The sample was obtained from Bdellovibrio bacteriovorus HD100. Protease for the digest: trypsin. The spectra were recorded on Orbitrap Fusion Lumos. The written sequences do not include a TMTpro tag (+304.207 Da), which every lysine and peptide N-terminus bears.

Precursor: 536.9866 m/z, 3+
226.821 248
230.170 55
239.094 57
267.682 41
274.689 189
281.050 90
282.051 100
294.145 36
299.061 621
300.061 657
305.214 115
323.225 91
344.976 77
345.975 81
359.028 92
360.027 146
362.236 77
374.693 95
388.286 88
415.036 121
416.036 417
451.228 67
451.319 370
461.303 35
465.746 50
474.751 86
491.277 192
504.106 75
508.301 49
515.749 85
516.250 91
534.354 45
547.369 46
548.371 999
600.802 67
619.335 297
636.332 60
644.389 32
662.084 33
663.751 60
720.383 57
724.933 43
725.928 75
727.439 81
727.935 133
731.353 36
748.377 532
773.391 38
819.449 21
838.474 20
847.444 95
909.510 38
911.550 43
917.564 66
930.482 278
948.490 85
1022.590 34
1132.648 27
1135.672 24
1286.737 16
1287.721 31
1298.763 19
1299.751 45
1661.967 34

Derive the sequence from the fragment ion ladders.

The precursor ion (m/z 536.9866, charge 3+) has a neutral mass of 1607.938 Da.

With a proton (1.007) as the starting point, the b ladder from the N-terminus reads:
b1 362.236: +361.229 = G with the terminal +304.21
b2 491.277: +129.041 = E
b3 619.335: +128.058 = Q
b4 748.377: +129.042 = E
b5 847.444: +99.067 = V
b6 948.490: +101.046 = T
From the last b ion to the whole peptide (MH+, less water): 642.44 = a gap of unknown composition

What the steps support is GEQEVT(642.44 Da); they leave the rest open.

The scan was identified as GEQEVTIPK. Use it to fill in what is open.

642.44 = IPK[TMTpro] (calculated 642.439)
The peptide's calculated mass is 1607.938 Da.

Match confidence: 99%
Ion assignments: 274.689 is y2^2 | 305.214 is tag ion | 362.236 is b1 | 451.319 is y1 | 491.277 is b2 | 548.371 is y2 | 619.335 is b3 | 720.383 is a4 | 731.353 is b4-NH3 | 748.377 is b4 | 819.449 is a5 | 847.444 is b5 | 930.482 is b6-H2O | 948.490 is b6